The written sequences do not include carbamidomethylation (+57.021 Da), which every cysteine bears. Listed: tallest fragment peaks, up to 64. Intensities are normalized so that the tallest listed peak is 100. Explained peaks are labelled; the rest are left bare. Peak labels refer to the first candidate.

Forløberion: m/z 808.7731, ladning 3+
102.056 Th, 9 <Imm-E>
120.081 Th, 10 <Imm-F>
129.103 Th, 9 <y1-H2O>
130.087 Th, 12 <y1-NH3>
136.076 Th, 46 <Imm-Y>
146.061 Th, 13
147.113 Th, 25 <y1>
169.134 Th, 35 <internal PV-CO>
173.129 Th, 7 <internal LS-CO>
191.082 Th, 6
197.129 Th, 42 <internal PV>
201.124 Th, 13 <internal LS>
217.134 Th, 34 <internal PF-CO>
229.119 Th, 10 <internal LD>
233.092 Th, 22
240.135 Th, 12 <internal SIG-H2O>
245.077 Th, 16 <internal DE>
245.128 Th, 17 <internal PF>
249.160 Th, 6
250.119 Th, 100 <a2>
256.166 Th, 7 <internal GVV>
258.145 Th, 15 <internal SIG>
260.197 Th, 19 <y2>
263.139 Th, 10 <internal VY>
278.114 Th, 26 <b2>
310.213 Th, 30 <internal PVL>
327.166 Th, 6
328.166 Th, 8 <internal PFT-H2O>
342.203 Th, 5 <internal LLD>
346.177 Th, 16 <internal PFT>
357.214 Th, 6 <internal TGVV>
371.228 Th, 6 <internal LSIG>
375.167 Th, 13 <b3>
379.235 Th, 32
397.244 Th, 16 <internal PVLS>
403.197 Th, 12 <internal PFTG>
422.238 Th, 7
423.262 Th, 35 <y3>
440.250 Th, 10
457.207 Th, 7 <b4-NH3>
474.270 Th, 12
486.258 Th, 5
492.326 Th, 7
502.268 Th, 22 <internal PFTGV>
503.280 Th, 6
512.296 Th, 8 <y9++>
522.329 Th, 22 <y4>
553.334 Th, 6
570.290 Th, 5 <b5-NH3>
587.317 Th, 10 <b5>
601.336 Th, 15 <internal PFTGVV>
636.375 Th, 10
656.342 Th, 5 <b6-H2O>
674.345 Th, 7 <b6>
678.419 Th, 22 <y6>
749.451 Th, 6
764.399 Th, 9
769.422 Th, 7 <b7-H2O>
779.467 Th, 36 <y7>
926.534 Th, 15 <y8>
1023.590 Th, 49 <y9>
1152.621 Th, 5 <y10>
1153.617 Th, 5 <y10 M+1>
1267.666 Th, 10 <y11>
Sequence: NYPVLSIGSLLDEPFTGVVYLK, almost certain, 99%
Chemical formula: C115H178N24O33; Calculated mass: 2423.2988 Da; Precursor error: -0.6 ppm; Share of listed intensity explained: 84%; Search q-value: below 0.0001

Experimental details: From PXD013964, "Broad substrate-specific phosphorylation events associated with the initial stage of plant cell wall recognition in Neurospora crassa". The sample was sourced from Neurospora crassa. Sample conditions: strain: FGSC 2489; genotype: wild type; medium: Vogel's salts, pre-grown on 2% sucrose; treatment: D-galacturonic acid + L-rhamnose; dose: 1 mM each; time: 2 minute. The digesting enzyme was trypsin. The experiment used Q Exactive as its mass spectrometer.